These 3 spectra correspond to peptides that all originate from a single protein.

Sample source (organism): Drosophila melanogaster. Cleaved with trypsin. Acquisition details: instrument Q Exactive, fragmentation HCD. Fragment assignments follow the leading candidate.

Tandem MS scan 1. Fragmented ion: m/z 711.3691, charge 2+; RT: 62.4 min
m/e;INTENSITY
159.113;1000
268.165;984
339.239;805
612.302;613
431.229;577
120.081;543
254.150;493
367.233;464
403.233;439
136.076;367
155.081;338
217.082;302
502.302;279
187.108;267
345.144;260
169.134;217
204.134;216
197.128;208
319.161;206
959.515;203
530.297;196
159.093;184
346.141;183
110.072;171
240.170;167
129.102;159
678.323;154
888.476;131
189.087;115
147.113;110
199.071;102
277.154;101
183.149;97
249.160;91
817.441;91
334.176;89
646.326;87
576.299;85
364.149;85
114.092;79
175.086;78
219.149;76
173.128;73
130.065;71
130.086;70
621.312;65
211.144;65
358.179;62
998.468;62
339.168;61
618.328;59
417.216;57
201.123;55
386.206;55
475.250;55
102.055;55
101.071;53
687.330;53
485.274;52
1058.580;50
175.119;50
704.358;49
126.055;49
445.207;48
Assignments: y1 = 147.113; y4 = 475.250; y5 = 576.299; y6 = 704.358; y7 = 817.441; y8 = 888.476; y9 = 959.515; y10 = 1058.580; b2 = 217.082; b3 = 364.149; y1-H2O = 129.102; y1-NH3 = 130.086; y3-H2O = 386.206; y6-NH3 = 687.330; b2-H2O = 199.071; b3-H2O = 346.141; b4-H2O = 445.207; a1 = 102.055; a2 = 189.087; immonium Q = 101.071; immonium F = 120.081
Candidate sequences:
1. ESFVAALQTAEQK	99%

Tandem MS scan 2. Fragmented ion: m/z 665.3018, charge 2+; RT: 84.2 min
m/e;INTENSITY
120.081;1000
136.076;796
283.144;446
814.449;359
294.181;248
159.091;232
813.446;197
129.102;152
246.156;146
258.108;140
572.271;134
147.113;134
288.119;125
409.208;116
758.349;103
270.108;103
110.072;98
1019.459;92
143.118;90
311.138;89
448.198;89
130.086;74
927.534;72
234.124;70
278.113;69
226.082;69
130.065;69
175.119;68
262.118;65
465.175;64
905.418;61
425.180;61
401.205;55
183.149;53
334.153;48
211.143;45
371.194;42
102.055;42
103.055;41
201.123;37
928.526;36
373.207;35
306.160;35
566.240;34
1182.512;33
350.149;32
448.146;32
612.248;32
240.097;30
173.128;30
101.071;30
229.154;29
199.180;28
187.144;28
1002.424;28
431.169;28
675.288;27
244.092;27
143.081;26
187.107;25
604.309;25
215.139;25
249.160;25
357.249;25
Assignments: y1 = 147.113; y2 = 294.181; y3 = 409.208; y4 = 572.271; y5 = 758.349; y6 = 905.418; y7 = 1019.459; b2 = 311.138; b3 = 425.180; y1-H2O = 129.102; y1-NH3 = 130.086; a2 = 283.144; internal-NF-CO = 234.124; internal-NF = 262.118; internal-YN = 278.113; internal-FW-CO = 306.160; internal-FW = 334.153; internal-WY = 350.149; internal-NFW = 448.198; internal-WYD = 465.175; internal-FWYD = 612.248; immonium F = 120.081; immonium Y = 136.076; immonium W = 159.091
Candidate sequences:
1. FYNFWYDFK	99%

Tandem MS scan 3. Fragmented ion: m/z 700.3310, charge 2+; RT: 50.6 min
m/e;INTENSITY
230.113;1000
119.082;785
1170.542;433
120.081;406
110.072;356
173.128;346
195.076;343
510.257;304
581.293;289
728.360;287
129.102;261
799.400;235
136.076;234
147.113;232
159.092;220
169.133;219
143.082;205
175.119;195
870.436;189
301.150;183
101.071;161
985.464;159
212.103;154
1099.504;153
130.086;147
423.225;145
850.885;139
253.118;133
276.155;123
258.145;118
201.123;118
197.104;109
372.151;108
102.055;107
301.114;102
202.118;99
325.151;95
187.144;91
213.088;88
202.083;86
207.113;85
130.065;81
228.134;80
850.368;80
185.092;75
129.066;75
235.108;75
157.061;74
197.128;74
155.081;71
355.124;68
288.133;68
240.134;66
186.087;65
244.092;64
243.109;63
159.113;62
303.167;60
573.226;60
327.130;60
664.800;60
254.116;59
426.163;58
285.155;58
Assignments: y1 = 147.113; y2 = 276.155; y3 = 423.225; y4 = 510.257; y5 = 581.293; y6 = 728.360; y7 = 799.400; y8 = 870.436; y9 = 985.464; y10 = 1099.504; y11 = 1170.542; b2 = 230.113; b3 = 301.150; y1-H2O = 129.102; y1-NH3 = 130.086; y2-H2O = 258.145; b2-H2O = 212.103; b2-NH3 = 213.088; a2 = 202.118; internal-AA = 143.082; internal-AN = 186.087; internal-SF-CO = 207.113; internal-SF = 235.108; internal-AND = 301.114; internal-ANDA = 372.151; immonium Q = 101.071; immonium E = 102.055; immonium F = 120.081
Candidate sequences:
1. TQANDAAFASFEK	99%

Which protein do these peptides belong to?
LD23875p (Dmel\CG10565, Q9VP77).

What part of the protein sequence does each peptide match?
FYNFWYDFK (201-209), ESFVAALQTAEQK (388-400), TQANDAAFASFEK (500-512).

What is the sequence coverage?
Coverage = 35/646 residues = 5%.